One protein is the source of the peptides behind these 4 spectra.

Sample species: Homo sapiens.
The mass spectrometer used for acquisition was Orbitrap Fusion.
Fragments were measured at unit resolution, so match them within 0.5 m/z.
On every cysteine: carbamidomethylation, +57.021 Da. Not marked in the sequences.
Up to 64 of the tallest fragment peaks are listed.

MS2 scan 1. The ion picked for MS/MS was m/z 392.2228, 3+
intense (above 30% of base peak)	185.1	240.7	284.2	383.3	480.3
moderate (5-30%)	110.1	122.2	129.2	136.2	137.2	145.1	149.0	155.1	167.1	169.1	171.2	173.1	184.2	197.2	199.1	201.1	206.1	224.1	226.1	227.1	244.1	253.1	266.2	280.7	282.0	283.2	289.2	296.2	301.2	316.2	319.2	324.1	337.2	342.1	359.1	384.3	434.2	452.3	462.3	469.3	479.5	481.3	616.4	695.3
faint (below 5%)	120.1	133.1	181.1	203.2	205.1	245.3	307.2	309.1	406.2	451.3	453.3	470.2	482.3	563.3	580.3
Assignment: K(+8.01)SLDQDPVVR(+10.01)
Assignment confidence: 99%
Lower-ranked matches: n/a
Matched peaks: 480.3 y4, 185.1 y1, 383.3 y3, 284.2 y2, 240.7 y4(2+), 452.3 b4, 169.1 b3(2+), 481.3 y4 isotope, 266.2 y2-H2O, 337.2 b3, 462.3 y4-H2O, 167.1 y1-H2O, 206.1 b2-H2O, 434.2 b4-H2O, 224.1 b2, 319.2 b3-H2O, 695.3 b6, 384.3 y3 isotope, 580.3 b5, 453.3 b4 isotope

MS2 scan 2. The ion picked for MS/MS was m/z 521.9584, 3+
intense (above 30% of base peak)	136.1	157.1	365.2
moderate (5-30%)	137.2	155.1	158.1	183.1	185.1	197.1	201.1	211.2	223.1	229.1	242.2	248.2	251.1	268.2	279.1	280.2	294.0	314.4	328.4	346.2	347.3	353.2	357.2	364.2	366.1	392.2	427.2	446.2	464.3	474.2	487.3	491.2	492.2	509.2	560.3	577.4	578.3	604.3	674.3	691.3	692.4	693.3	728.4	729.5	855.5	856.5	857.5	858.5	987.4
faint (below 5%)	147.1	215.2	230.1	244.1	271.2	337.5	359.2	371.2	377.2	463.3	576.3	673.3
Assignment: EK(+8.01)ENLSYDLVPLK(+8.01)
Assignment confidence: 99%
Lower-ranked matches: n/a
Matched peaks: 365.2 y3, 136.1 imm(Y), 183.1 y3(2+), 155.1 y1, 692.4 y6, 366.1 y3 isotope, 464.3 y4, 268.2 y2, 577.4 y5, 491.2 b4-H2O, 855.5 y7, 248.2 b2-H2O, 693.3 y6 isotope, 604.3 b5-H2O, 691.3 b6-H2O, 856.5 y7 isotope, 509.2 b4, 987.4 b8, 377.2 b3-H2O

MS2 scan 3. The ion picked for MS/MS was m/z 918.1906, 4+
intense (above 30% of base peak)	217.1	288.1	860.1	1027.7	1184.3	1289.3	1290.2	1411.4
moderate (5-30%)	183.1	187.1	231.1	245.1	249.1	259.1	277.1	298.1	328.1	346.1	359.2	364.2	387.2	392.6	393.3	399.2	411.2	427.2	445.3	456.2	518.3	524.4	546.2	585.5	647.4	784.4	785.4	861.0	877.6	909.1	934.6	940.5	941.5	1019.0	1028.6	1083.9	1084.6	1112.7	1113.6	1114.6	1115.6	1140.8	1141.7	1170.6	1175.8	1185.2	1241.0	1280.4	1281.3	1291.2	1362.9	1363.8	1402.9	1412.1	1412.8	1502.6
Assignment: EFSVTDAVPFPISLIWNHDSEDTEGVHEVFSR(+10.01)
Assignment confidence: 99%
Lower-ranked matches: n/a
Matched peaks: 860.1 y22(3+), 1289.3 y22(2+), 1411.4 y24(2+), 1184.3 y20(2+), 1027.7 y17(2+) or b18(2+), 346.1 b3-H2O, 784.4 y6, 249.1 a2, 940.5 y8, 877.6 y15(2+), 909.1 y23(3+), 934.6 y16(2+), 1170.6 y10, 445.3 b4-H2O, 1083.9 y18(2+), 647.4 y5, 1362.9 y23(2+), 1140.8 y19(2+), 785.4 y6 isotope, 518.3 y4, 546.2 b5-H2O, 1241.0 y21(2+), 259.1 b2-H2O, 277.1 b2, 364.2 b3

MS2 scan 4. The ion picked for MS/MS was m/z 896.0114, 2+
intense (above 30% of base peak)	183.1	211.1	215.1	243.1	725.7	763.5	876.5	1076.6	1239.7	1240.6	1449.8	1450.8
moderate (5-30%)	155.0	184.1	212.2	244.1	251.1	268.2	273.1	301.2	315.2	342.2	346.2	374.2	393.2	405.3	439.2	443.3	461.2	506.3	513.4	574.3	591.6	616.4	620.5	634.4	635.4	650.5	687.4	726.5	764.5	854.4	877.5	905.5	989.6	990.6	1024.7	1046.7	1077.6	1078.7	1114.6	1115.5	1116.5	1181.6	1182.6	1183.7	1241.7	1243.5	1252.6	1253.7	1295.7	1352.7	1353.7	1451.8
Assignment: IEVPLYSLLEQTHLK(+8.01)
Assignment confidence: 99%
Lower-ranked matches: n/a
Matched peaks: 243.1 b2, 1449.8 y12, 1450.8 y12 isotope, 1076.6 y9, 1239.7 y10, 725.7 y12(2+), 1240.6 y10 isotope, 215.1 a2, 876.5 y7, 763.5 y6, 1077.6 y9 isotope, 989.6 y8, 877.5 y7 isotope, 506.3 y4, 634.4 y5, 764.5 y6 isotope, 1352.7 y11, 405.3 y3, 1353.7 y11 isotope, 342.2 b3, 439.2 b4, 687.4 a6, 990.6 y8 isotope, 616.4 y5-H2O, 620.5 y10(2+), 251.1 y2-NH3, 268.2 y2, 155.0 y1, 635.4 y5 isotope

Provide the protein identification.
Heat shock protein 105 kDa (HSPH1, Q92598).

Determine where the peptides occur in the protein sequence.
EKENLSYDLVPLK (83-95), IEVPLYSLLEQTHLK (317-331), EFSVTDAVPFPISLIWNHDSEDTEGVHEVFSR (391-422), KSLDQDPVVR (772-781).

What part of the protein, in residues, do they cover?
The sequence coverage is 70 of 858 residues, equal to 8%.